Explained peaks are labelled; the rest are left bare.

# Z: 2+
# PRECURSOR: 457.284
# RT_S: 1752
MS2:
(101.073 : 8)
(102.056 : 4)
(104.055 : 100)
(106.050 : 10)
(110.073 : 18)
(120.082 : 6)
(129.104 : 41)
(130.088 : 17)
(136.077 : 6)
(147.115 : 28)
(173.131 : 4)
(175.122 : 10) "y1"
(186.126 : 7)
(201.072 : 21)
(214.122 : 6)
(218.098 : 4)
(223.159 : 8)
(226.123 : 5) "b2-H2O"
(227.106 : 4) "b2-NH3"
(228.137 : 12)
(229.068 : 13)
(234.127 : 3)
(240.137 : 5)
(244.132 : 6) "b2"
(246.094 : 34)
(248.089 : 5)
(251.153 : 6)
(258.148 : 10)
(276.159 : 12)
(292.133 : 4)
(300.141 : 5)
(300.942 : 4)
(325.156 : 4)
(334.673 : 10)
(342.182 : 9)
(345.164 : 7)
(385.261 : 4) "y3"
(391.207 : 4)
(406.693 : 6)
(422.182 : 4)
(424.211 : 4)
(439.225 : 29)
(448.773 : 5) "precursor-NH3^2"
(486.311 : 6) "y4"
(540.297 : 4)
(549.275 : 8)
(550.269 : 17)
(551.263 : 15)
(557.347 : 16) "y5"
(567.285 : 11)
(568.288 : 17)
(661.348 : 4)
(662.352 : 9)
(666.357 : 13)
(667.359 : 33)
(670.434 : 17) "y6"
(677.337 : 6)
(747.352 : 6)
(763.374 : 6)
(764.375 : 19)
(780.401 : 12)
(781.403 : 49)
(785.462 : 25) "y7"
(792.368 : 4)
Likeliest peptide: KDIATPIR [high]
Mods: none | Intensity explained: 12% | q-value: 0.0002 | Species: Carnobacterium divergens | Observed mass: 912.553 Da | Order taken from the database: P6-I7
Probably mixed in: MNVQYEK, charge 2, m/z 456.22; its peaks: y1 147.115, b2 246.094, y2 276.159, b3 345.164, y3 439.225, y4 567.285, y5 666.357, y6 780.401

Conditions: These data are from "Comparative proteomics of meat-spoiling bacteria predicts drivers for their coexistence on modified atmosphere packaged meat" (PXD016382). Conditions of this sample: material: bacterial cells; medium: meat simulation medium; time: exponential growth phase. Digested with trypsin. Mass spectrometer: Q Exactive HF-X. Fragmentation method: HCD.